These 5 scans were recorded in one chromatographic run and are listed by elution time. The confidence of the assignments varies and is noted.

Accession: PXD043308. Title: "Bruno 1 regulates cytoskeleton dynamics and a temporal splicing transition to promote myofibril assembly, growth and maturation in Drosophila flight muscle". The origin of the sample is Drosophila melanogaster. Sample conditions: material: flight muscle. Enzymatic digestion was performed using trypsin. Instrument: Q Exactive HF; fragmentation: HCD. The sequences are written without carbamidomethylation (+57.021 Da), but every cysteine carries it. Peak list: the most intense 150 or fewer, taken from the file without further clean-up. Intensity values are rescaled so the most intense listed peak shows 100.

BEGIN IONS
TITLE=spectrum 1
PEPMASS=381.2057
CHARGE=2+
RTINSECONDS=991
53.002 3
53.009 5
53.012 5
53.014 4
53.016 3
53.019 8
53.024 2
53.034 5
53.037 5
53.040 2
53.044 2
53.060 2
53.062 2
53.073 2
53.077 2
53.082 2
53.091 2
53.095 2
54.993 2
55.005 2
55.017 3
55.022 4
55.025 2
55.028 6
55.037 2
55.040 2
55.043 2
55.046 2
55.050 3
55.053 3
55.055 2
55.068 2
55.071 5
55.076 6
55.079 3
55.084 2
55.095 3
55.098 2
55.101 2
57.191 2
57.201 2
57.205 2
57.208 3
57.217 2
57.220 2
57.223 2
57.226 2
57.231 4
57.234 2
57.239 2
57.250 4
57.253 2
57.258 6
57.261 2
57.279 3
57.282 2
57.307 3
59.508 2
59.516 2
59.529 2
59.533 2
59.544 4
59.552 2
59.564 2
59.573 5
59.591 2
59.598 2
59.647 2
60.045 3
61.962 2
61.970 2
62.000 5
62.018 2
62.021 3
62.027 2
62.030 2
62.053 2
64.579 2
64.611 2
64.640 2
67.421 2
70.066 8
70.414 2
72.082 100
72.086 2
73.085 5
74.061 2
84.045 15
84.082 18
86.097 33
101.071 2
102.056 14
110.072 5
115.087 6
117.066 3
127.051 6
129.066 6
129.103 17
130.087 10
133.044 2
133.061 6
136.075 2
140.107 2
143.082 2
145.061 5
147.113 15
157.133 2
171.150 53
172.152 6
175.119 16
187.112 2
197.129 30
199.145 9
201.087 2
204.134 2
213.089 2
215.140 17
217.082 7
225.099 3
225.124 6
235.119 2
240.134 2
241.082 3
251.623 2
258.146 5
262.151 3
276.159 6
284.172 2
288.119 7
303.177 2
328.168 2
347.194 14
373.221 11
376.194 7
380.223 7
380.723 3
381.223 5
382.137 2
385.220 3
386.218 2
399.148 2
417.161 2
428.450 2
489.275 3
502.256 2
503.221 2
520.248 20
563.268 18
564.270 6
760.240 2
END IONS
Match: unknown

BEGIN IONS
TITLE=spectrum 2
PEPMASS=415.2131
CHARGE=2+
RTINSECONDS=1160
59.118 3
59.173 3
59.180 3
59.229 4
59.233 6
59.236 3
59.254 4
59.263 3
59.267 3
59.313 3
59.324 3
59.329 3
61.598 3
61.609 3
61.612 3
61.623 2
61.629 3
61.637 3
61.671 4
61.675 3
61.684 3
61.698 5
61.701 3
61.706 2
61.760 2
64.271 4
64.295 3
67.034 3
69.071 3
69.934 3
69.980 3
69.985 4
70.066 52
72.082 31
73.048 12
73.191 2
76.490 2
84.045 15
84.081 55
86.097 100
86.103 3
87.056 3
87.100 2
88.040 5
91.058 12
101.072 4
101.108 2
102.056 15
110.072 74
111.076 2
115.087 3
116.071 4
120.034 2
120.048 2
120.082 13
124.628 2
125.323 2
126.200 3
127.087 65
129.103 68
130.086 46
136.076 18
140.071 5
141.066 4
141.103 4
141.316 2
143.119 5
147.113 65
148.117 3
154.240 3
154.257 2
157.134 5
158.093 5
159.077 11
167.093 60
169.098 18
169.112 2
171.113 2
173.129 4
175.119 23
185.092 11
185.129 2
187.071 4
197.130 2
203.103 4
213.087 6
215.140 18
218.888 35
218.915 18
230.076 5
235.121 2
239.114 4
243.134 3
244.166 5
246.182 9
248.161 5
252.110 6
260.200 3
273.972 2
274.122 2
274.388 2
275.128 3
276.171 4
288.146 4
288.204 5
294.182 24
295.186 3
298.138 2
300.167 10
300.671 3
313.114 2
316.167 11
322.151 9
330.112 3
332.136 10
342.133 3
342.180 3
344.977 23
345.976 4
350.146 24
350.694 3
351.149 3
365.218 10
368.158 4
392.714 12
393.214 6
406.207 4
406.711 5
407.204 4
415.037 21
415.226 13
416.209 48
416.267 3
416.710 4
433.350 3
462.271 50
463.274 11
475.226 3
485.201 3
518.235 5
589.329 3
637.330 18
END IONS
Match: ETHPAFK [very likely, 95%]
Modifications: none | Formula: C38H56N10O11 | Theoretical neutral mass: 828.4130 Da | Error: -1.6 ppm | Bonds covered: 6 of 6
Labelled peaks:
m/z 70.066: imm. P
m/z 84.045: imm. E-H2O
m/z 84.081: imm. K-NH3
m/z 101.108: imm. K
m/z 102.056: a1
m/z 110.072: imm. H
m/z 111.076: imm. H M+1
m/z 120.082: imm. F
m/z 129.103: y1-H2O
m/z 130.086: y1-NH3
m/z 147.113: y1
m/z 148.117: y1 M+1
m/z 203.103: a2
m/z 213.087: b2-H2O
m/z 276.171: y2-H2O
m/z 294.182: y2
m/z 295.186: y2 M+1
m/z 300.167: y5^2
m/z 300.671: y5^2 M+1
m/z 316.167: int(PAF)
m/z 342.180: y6-NH3^2
m/z 350.146: b3-H2O
m/z 350.694: y6^2
m/z 351.149: b3-H2O M+1
m/z 365.218: y3
m/z 368.158: b3
m/z 406.207: precursor-H2O^2
m/z 407.204: int(THPA)
m/z 462.271: y4
m/z 463.274: y4 M+1
m/z 518.235: b5-H2O

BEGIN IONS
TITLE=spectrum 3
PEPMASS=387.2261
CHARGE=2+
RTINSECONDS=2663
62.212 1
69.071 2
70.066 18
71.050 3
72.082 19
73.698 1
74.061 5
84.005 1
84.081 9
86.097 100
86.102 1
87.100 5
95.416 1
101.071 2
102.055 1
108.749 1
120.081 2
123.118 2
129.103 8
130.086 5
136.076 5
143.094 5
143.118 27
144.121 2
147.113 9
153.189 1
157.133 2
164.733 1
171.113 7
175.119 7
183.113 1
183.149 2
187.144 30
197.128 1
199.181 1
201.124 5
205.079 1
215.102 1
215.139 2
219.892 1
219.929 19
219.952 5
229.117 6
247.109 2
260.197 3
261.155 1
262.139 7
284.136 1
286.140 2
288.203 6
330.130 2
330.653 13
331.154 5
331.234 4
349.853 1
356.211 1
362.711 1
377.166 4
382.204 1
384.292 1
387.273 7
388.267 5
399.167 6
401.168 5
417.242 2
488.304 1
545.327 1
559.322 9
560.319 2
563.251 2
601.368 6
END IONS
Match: IDVDALK [long shot, 20%]; DLDVAIK [long shot, 15%]
Another sequence also explains some of the peaks.
Labelled peaks, assuming the first:
m/z 72.082: imm. V
m/z 84.081: imm. K-NH3
m/z 86.097: imm. L/I
m/z 87.100: imm. L/I M+1
m/z 129.103: y1-H2O
m/z 130.086: y1-NH3
m/z 147.113: y1
m/z 201.124: a2
m/z 229.117: b2
m/z 260.197: y2
m/z 286.140: int(VDA)
m/z 330.130: int(DVD)
m/z 331.234: y3
m/z 401.168: int(DVDA)
m/z 545.327: y5

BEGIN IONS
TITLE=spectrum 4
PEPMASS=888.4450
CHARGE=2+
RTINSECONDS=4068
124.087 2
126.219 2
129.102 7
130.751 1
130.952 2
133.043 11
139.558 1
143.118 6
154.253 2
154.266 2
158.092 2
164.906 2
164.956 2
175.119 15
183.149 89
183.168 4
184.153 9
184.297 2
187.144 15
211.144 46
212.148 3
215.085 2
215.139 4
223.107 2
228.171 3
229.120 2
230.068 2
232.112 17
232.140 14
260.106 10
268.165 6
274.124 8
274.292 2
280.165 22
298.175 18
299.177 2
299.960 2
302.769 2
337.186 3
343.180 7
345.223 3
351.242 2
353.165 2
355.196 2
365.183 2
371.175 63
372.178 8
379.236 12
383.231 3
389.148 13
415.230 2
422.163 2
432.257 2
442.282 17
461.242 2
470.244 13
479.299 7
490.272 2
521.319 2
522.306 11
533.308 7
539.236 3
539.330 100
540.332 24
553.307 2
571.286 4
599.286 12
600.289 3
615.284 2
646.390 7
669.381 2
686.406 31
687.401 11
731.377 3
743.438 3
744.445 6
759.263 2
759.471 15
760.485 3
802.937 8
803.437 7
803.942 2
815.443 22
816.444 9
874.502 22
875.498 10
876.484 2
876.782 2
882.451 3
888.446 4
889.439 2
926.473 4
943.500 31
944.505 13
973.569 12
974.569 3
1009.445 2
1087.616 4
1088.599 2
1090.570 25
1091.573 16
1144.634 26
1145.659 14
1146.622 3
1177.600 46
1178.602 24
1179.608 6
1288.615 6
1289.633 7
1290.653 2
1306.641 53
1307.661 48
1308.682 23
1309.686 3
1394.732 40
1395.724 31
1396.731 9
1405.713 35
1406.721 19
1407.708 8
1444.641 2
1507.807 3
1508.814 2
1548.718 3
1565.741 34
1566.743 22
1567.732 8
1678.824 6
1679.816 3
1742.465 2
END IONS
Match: unidentified

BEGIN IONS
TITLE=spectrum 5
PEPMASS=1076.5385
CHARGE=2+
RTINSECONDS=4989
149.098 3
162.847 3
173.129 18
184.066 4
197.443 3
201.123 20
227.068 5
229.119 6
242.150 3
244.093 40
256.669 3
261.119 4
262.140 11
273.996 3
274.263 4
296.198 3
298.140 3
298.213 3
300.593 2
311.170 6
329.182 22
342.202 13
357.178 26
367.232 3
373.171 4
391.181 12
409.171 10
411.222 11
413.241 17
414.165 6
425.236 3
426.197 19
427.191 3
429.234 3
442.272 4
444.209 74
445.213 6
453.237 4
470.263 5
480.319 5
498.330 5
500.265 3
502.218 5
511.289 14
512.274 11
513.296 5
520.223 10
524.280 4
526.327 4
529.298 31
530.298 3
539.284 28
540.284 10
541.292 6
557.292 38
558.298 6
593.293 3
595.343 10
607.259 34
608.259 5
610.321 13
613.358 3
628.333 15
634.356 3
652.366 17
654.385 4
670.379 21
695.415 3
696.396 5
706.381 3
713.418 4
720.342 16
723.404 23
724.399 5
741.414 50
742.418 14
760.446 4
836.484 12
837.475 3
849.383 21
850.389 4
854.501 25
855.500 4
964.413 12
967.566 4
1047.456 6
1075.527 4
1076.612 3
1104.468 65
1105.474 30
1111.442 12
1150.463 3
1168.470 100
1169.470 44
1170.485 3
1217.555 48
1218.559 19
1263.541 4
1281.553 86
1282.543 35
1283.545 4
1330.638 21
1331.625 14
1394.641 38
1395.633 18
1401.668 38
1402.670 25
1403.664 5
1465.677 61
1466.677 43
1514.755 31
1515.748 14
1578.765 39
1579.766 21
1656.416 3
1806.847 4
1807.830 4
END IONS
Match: unassigned